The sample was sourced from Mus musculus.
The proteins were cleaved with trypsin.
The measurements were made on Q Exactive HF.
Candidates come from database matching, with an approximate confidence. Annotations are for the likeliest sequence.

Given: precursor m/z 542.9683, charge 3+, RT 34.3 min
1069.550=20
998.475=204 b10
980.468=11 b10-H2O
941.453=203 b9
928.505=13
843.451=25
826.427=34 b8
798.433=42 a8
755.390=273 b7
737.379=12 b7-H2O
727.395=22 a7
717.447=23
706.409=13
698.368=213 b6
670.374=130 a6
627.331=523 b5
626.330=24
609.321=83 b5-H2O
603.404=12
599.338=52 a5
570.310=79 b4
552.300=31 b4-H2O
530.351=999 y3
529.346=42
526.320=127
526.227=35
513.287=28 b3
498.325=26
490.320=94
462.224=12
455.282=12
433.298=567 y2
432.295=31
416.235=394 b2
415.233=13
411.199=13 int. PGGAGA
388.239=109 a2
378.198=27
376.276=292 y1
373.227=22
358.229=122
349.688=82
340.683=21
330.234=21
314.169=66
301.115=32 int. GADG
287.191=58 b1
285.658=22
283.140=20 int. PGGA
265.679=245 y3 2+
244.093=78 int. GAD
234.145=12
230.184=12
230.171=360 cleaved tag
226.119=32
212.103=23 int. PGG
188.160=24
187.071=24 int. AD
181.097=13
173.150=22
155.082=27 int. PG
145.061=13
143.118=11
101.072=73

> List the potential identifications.
1) (tmt)-GEPGGAGADGVPGK(tmt): high

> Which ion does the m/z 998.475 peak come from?
m/z 998.475: b10, the first 10 residues (GEPGGAGADG), charge 1+.

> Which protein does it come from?
Collagen alpha-1(III) chain (Col3a1, P08121), residues 743 to 756.